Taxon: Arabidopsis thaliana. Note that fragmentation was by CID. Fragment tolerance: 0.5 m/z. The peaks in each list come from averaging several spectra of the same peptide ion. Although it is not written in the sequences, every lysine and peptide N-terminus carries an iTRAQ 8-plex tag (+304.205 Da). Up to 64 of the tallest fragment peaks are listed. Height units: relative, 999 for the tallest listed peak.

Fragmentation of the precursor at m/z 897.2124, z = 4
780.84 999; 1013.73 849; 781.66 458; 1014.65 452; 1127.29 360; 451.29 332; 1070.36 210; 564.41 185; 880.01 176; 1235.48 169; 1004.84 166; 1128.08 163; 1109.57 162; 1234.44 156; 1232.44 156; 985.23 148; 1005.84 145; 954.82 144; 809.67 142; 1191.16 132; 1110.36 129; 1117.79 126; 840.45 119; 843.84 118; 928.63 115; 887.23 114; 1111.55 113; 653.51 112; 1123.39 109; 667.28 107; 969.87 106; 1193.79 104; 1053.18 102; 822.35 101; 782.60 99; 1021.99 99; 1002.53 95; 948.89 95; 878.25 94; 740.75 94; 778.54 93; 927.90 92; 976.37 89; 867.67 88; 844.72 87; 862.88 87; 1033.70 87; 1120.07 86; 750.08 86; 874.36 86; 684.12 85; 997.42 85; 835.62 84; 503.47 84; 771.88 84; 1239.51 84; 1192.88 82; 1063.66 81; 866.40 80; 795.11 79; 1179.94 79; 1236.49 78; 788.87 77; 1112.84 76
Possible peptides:
1. LMEGN(+0.98)DTGPINIGNPGEFTMVELAETVK | likely, 75%
2. LMEGNDTGPIN(+0.98)IGNPGEFTMVELAETVK | unlikely, 10%
Source protein: UDP-glucuronic acid decarboxylase 3 (UXS3, Q9FIE8)
Protein positions: 254-281
Assignments (best match): 451.29 y1, 780.84 b12^2 or y4, 866.40 b14^2, 927.90 y14^2, 985.23 y15^2, 1013.73 y16^2, 1070.36 y17^2, 1123.39 b8 or b19-H2O^2, 1127.29 y18^2, 1192.88 y8, 1232.44 y20^2